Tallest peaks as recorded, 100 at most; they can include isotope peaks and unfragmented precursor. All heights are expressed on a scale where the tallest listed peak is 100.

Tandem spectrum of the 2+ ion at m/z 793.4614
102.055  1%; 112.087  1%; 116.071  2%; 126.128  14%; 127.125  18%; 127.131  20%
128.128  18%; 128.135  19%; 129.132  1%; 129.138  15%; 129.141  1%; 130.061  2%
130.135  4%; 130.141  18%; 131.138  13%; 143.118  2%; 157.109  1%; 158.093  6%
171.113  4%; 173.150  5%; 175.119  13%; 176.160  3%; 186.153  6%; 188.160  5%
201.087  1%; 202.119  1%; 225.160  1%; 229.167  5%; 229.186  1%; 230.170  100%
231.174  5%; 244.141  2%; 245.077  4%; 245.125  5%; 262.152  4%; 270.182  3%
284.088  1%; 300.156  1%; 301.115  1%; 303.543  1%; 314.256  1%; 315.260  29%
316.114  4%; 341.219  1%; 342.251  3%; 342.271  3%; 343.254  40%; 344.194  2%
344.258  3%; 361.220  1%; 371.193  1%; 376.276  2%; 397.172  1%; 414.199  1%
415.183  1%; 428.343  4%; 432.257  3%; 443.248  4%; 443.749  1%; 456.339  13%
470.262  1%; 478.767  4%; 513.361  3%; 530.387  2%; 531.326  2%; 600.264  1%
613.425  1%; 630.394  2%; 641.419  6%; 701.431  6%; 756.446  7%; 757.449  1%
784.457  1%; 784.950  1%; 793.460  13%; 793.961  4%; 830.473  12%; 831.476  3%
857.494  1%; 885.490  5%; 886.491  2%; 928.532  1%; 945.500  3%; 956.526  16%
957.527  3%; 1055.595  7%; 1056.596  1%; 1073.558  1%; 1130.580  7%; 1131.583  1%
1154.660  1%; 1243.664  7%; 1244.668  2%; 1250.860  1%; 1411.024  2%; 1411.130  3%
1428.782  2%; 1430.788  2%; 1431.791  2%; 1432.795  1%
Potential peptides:
1. (tmt)-IIGQDEAVVAVSR [99%]
Modifications: a TMT 6/10/11-plex tag on the N-terminus; Error: +2.8 ppm; Measured neutral mass: 1584.908 Da
Assignments: 230.170 -> whole tag, 343.254 -> b1, 315.260 -> a1, 127.131 -> tag reporter, 128.135 -> tag reporter, 128.128 -> tag reporter, 127.125 -> tag reporter, 130.141 -> tag reporter, 956.526 -> b7, 129.138 -> tag reporter, 126.128 -> tag reporter, 793.460 -> parent 2+, 131.138 -> tag reporter, 456.339 -> b2, 175.119 -> y1, 830.473 -> y8, 756.446 -> b5, 1055.595 -> b8, 1243.664 -> y12, 1130.580 -> y11, 641.419 -> b4, 158.093 -> y1-NH3, 701.431 -> y7, 885.490 -> b6, 245.125 -> y2-NH3, 231.174 -> whole tag isotope, 793.961 -> parent 2+ isotope, 171.113 -> internal IG, 130.135 -> tag reporter, 262.152 -> y2, 316.114 -> internal DEA, 245.077 -> internal DE, 428.343 -> a2, 513.361 -> b3, 957.527 -> b7 isotope, 945.500 -> y9, 831.476 -> y8 isotope, 344.258 -> b1 isotope, 432.257 -> y4, 270.182 -> internal AVV, 630.394 -> y6, 143.118 -> internal IG-CO, 344.194 -> y3-NH3, 1244.668 -> y12 isotope, 531.326 -> y5, 244.141 -> y2-H2O, 886.491 -> b6 isotope, 157.109 -> y1-H2O, 361.220 -> y3, 415.183 -> internal DEAV, 341.219 -> internal AVVA, 102.055 -> imm(E), 129.132 -> tag reporter, 1131.583 -> y11 isotope, 301.115 -> internal GQD, 112.087 -> imm(R-NH3), 613.425 -> a4, 857.494 -> a6, 1073.558 -> y10, 300.156 -> internal EAV, 1154.660 -> b9, 1056.596 -> b8 isotope, 928.532 -> a7, 784.457 -> parent-H2O 2+, 414.199 -> internal IGQD, 757.449 -> b5 isotope, 129.141 -> tag reporter, 201.087 -> internal EA

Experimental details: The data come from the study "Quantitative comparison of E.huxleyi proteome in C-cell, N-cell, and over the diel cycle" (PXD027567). The biological material was derived from Emiliania huxleyi. The sample was digested using trypsin. Tandem mass spectra were obtained on Q Exactive HF by means of HCD fragmentation.